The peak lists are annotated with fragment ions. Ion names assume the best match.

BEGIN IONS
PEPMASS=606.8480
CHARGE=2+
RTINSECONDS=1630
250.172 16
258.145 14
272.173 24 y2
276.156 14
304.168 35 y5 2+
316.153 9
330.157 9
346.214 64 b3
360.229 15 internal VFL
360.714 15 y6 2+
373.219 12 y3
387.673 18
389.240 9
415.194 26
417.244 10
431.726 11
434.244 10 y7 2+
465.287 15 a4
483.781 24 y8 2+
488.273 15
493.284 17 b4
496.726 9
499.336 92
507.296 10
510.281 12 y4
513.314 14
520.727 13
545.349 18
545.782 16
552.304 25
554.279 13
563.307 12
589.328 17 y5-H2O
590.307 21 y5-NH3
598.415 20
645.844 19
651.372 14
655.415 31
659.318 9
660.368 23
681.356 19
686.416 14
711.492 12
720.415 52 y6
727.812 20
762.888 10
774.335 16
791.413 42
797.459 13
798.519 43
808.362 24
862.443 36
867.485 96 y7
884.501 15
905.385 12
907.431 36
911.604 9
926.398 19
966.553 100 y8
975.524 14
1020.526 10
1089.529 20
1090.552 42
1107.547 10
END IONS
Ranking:
1) FVVFLPHTPR: secure, 99%
Modified residues: none; Chemical formula: C60H89N15O12; Monoisotopic mass: 1211.6815 Da; Precursor mass error: -0.1 ppm; Share of listed intensity explained: 36%; Cleavages seen: 7 of 9; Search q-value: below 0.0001; From protein: Response regulator/GGDEF domain protein (MXAN_5340, Q1D1I3); Taxon: Myxococcus xanthus; Precursor neutral mass: 1211.681 Da

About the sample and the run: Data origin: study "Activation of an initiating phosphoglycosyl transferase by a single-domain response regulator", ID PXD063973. Organism(s): Myxococcus xanthus DK 1622. Sample conditions: strain: DK1622 background; material: cells. Enzyme: trypsin. For these measurements the instrument was Orbitrap Exploris 480 and fragmentation was done by HCD.